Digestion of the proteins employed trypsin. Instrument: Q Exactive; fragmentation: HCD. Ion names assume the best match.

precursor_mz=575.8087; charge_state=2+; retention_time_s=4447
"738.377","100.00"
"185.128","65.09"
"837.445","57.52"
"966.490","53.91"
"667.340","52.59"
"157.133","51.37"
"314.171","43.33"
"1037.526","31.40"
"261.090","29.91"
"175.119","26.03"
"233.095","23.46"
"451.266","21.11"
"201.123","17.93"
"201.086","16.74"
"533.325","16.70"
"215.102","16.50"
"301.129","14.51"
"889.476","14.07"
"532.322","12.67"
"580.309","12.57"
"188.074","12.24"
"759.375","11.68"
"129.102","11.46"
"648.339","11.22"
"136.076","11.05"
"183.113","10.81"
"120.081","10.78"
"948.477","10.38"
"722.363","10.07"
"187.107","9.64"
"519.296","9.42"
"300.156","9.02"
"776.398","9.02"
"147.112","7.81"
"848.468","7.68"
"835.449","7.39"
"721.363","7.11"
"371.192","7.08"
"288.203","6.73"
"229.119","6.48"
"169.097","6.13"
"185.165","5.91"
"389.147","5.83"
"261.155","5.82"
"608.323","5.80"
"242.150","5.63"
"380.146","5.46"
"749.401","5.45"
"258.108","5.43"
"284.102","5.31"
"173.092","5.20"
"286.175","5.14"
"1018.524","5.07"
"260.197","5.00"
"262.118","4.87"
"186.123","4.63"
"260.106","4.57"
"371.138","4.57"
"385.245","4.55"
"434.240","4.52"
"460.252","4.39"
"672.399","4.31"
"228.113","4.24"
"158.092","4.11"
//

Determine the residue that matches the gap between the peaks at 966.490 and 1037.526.
The difference is 71.036, which corresponds to alanine (A), residue mass 71.037.

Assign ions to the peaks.
y(6) at 738.377 | b(2) at 185.128 | y(7) at 837.445 | y(8) at 966.490 | y(5) at 667.340 | a(2) at 157.133 | b(3) at 314.171 | y(9) at 1037.526 | y(1) at 175.119 | y(3) at 451.266 | int EV-CO at 201.123 | int AE at 201.086 | y(4) at 580.309 | imm Y at 136.076 | y(8)-H2O at 948.477 | int AEV at 300.156 | int AEVA at 371.192 | y(2) at 288.203 | int EV at 229.119 | int SEY at 380.146 | int AE-CO at 173.092 | a(3) at 286.175 | y(3)-NH3 at 434.240 | y(1)-NH3 at 158.092

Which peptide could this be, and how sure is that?
1. LAEVASEYLR (confidence 0.99)

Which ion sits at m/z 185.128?
m/z 185.128 is assigned as b(2), that is, the first 2 residues (LA), charge 1+.

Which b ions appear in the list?
b2 and b3.

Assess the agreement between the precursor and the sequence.
The calculated m/z is 575.8088, so the error is -0.1 ppm.